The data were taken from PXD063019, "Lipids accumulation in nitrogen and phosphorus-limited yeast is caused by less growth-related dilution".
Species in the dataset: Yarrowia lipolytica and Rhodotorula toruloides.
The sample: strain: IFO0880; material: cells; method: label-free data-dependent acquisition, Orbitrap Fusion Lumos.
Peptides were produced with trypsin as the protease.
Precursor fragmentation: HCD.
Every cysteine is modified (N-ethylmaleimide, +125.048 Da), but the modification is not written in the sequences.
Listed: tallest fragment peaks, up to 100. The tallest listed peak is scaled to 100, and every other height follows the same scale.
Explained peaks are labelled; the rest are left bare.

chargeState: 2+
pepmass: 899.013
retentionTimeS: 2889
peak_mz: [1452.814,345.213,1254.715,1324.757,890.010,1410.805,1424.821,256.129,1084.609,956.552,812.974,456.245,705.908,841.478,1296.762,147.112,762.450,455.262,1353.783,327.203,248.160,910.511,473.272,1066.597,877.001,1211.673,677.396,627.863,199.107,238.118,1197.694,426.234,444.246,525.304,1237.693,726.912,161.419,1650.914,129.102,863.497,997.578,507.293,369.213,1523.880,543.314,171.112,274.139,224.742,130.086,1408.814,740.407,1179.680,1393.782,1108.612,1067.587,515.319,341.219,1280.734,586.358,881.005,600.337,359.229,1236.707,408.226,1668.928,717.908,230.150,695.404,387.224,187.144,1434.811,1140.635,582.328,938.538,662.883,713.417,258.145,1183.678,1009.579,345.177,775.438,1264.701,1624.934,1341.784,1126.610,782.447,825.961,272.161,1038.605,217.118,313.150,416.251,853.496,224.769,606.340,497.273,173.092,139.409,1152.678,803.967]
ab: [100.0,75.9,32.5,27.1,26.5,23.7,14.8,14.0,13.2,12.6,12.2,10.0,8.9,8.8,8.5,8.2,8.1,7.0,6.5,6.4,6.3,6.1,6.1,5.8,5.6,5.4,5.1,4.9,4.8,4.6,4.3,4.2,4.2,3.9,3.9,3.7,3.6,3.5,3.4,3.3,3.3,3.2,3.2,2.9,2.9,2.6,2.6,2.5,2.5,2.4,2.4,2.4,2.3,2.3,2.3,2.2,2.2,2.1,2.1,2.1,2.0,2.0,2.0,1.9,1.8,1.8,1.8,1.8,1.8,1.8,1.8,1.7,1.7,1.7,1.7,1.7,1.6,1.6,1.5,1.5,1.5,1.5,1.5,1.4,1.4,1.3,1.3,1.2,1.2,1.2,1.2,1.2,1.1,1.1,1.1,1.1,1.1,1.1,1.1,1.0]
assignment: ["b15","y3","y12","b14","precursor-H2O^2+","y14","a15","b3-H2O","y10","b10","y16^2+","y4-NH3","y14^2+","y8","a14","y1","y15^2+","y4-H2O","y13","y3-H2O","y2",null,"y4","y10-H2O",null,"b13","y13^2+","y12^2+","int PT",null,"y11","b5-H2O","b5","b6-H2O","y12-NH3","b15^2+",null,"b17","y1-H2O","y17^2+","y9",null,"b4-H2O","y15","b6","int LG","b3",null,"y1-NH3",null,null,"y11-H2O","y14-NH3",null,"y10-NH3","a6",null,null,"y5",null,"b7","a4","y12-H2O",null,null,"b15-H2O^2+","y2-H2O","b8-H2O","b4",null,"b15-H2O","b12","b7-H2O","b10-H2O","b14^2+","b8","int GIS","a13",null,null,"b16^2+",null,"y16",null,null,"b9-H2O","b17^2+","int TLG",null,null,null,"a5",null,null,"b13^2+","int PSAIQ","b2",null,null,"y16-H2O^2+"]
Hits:
- ATTLGVGISRPSAIQPTK, 99%
Theoretical neutral mass: 1796.0156 Da
Bond coverage: 16 of 17
Precursor neutral mass: 1796.011 Da
Specificity: one end was not made by the enzyme
Residues whose order the peaks leave open: P11-S12